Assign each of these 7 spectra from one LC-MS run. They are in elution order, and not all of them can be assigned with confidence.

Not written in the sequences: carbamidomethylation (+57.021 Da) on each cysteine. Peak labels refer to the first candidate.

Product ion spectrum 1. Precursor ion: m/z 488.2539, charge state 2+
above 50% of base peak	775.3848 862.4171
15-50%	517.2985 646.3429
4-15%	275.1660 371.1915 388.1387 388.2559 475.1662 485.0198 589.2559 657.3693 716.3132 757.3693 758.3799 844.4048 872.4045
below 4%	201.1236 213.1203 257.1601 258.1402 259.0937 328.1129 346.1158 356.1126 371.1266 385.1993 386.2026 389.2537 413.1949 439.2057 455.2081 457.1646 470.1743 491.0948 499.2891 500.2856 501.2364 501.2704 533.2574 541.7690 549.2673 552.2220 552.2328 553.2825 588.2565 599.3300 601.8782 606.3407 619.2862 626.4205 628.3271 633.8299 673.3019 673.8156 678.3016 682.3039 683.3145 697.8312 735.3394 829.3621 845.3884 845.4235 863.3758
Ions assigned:
- 388.2559: y3
- 517.2985: y4
- 646.3429: y5
- 775.3848: y6
- 862.4171: y7
- 201.1236: b2
- 588.2565: b5
- 257.1601: y2-H2O
- 499.2891: y4-H2O
- 628.3271: y5-H2O
- 757.3693: y6-H2O
- 844.4048: y7-H2O
- 845.3884: y7-NH3
- 259.0937: internal EE
- 371.1915: internal EIQ
- 388.1387: internal EEE
- 475.1662: internal SEEE
Sequence: LSEEEIQK
Probability correct: 99%
Elemental formula: C41H70N10O17; Precursor error: +1.2 ppm; Bond coverage: 5 of 7; From protein: Chaperone protein DnaK (dnaK, A0ABY6HR90); Protein's organism: Candidatus Lokiarchaeum

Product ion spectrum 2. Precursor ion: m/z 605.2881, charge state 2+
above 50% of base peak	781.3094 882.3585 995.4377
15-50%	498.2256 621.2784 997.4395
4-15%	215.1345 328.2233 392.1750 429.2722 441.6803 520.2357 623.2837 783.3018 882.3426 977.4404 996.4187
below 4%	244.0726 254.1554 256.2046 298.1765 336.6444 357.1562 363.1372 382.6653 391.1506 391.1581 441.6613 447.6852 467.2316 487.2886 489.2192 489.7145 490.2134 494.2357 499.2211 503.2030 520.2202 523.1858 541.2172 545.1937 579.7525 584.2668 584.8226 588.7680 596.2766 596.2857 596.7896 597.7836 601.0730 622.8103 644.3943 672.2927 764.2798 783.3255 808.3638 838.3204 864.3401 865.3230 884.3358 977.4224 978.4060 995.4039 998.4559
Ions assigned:
- 392.1750: y3
- 520.2357: y4
- 621.2784: y5
- 781.3094: y6
- 391.1581: y6^2+
- 882.3585: y7
- 441.6803: y7^2+
- 995.4377: y8
- 498.2256: y8^2+
- 328.2233: b3
- 429.2722: b4
- 503.2030: y4-NH3
- 764.2798: y6-NH3
- 864.3401: y7-H2O
- 865.3230: y7-NH3
- 977.4224: y8-H2O
- 978.4060: y8-NH3
- 489.2192: y8-H2O^2+
- 489.7145: y8-NH3^2+
- 596.2857: prec-H2O^2+
- 490.2134: y8-NH3^2+ iso1
Sequence: TIITCTQCGR
Probability correct: 99%
Elemental formula: C47H84N16O17S2; Precursor error: -2.1 ppm; Bond coverage: 6 of 9; From protein: Ferredoxin (NEF87_000082, A0ABY6HLN0); Protein's organism: Candidatus Lokiarchaeum

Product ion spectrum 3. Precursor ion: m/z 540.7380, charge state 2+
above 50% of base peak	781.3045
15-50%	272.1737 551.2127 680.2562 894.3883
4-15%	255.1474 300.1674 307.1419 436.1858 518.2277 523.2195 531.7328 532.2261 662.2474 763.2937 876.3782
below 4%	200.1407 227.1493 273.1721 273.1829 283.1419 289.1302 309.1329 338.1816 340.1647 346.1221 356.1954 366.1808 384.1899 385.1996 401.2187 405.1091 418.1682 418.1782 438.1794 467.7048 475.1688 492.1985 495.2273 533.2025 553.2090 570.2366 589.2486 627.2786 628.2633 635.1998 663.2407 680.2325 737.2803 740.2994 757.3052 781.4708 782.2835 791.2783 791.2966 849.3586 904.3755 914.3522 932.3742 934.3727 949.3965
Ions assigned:
- 307.1419: y2
- 436.1858: y3
- 551.2127: y4
- 680.2562: y5
- 781.3045: y6
- 894.3883: y7
- 300.1674: b2
- 401.2187: b3
- 418.1782: y3-H2O
- 533.2025: y4-H2O
- 662.2474: y5-H2O
- 763.2937: y6-H2O
- 876.3782: y7-H2O
- 627.2786: b5-H2O
- 272.1737: a2
- 531.7328: prec-H2O^2+
- 532.2261: prec-NH3^2+
- 346.1221: internal TED
- 405.1091: internal DEC
- 475.1688: internal TEDE
Sequence: WLTEDECK
Probability correct: 99%
Elemental formula: C46H69N11O17S; Precursor error: +1.9 ppm; Bond coverage: 6 of 7; From protein: SCP2 domain-containing protein (NEF87_001315, A0ABY6HND2); Protein's organism: Candidatus Lokiarchaeum

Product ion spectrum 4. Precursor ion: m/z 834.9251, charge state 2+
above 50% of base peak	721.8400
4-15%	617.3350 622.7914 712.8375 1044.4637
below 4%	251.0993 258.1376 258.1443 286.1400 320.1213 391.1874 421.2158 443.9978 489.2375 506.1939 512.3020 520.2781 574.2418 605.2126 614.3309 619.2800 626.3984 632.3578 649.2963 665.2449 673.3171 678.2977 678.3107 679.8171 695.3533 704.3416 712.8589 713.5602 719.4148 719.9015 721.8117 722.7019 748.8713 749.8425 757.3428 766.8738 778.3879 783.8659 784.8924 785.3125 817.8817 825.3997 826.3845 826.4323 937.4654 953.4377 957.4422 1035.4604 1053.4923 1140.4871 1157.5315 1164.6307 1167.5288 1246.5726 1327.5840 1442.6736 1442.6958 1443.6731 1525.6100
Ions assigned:
- 391.1874: y3
- 957.4422: y8
- 1044.4637: y9
- 1157.5315: y10
- 622.7914: y11^2+
- 673.3171: y12^2+
- 1442.6736: y13
- 721.8400: y13^2+
- 778.3879: y14^2+
- 512.3020: b5
- 258.1443: y2-H2O
- 712.8375: y13-H2O^2+
- 286.1400: internal PTS
- 1443.6731: y13 iso1
Sequence: IIPTSLSSNHIDDEK
Probability correct: 99%
Elemental formula: C71H117N19O27; Precursor error: -0.6 ppm; Bond coverage: 8 of 14; From protein: Carboxypeptidase regulatory-like domain-containing protein (NEF87_001536, A0ABY6HP01); Protein's organism: Candidatus Lokiarchaeum

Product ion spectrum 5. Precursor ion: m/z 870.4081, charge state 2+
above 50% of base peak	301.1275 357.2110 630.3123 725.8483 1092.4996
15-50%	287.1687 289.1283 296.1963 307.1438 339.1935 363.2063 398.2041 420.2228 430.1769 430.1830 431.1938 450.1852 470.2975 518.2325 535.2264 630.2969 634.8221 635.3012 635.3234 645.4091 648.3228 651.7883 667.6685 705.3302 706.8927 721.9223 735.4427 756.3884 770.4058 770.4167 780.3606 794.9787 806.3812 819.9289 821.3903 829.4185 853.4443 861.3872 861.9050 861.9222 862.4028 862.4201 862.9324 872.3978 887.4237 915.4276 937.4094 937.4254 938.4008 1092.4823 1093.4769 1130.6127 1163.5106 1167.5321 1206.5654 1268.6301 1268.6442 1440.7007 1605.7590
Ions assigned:
- 307.1438: y2
- 420.2228: y3
- 821.3903: y8
- 518.2325: y10^2+
- 1092.4996: y11
- 301.1275: b2
- 535.2264: b4
- 648.3228: b5
- 705.3302: b6
- 289.1283: y2-H2O
- 430.1830: b3-H2O
- 630.2969: b5-H2O
- 651.7883: b13-H2O^2+
- 861.3872: prec-H2O^2+
- 861.9050: prec-NH3^2+
- 357.2110: internal SLGV
- 862.4028: prec-NH3^2+ iso1
Sequence: HYFSLGVDDGAASLCK
Probability correct: 90%
Elemental formula: C76H114N20O25S; Precursor error: +1.8 ppm; Bond coverage: 7 of 15; From protein: Uncharacterized protein (NEF87_002058, A0ABY6HQJ0); Protein's organism: Candidatus Lokiarchaeum

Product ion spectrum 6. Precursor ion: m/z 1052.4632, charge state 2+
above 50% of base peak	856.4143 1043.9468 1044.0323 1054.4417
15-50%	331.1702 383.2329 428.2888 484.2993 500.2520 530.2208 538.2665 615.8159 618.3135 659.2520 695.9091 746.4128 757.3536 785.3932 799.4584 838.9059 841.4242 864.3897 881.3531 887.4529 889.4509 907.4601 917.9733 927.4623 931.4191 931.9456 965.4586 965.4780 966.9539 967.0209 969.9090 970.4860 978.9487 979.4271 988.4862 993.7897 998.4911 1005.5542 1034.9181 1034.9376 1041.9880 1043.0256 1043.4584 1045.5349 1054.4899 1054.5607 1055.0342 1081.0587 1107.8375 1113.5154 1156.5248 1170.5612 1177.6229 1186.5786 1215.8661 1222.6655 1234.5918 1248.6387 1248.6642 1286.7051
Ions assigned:
- 538.2665: y4
- 998.4911: y8
- 1113.5154: y9
- 659.2520: b6
- 969.9090: y17-H2O^2+
- 1043.4584: prec-H2O^2+
- 1043.9468: prec-NH3^2+
Sequence: FHDGSDFNADDVVFTFDR
Probability correct: 60%

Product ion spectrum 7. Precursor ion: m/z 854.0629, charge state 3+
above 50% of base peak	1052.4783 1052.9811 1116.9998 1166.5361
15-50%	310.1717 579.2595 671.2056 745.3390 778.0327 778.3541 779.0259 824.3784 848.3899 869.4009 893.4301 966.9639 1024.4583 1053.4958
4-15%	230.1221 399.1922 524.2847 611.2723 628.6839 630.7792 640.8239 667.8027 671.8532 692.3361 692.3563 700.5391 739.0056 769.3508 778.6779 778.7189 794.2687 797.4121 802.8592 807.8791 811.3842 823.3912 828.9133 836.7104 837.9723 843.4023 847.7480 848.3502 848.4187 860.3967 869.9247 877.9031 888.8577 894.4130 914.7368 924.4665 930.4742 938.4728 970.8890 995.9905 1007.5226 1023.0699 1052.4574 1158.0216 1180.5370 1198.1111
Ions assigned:
- 579.2595: y5
- 692.3361: y6
- 823.3912: y7
- 894.4130: y8
- 1052.4783: y18^2+
- 1116.9998: y19^2+
- 1166.5361: y20^2+
- 869.4009: b15^2+
- 769.3508: y13-NH3^2+
- 1158.0216: y20-NH3^2+
- 310.1717: b3-H2O
- 611.2723: b6-H2O
- 630.7792: b11-NH3^2+
- 860.3967: b15-H2O^2+
- 848.3899: prec-NH3^3+
- 1052.9811: y18^2+ iso1
Sequence: EVVEGDFETDRFEIAMISTEDK
Probability correct: 90%
Elemental formula: C110H170N26O42S; Precursor error: -0.7 ppm; Bond coverage: 7 of 21; From protein: Proteasome subunit alpha (NEF87_002554, A0ABY6HRY4); Protein's organism: Candidatus Lokiarchaeum

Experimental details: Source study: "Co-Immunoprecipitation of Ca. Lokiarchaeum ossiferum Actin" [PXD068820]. Sample organism: Candidatus Lokiarchaeum ossiferum. The sample: material: formaldehyde-crosslinked cell lysate; treatment: IgG beads (control); extract: immunoprecipitation, on-bead digest. The digestion used trypsin. Acquired on timsTOF HT.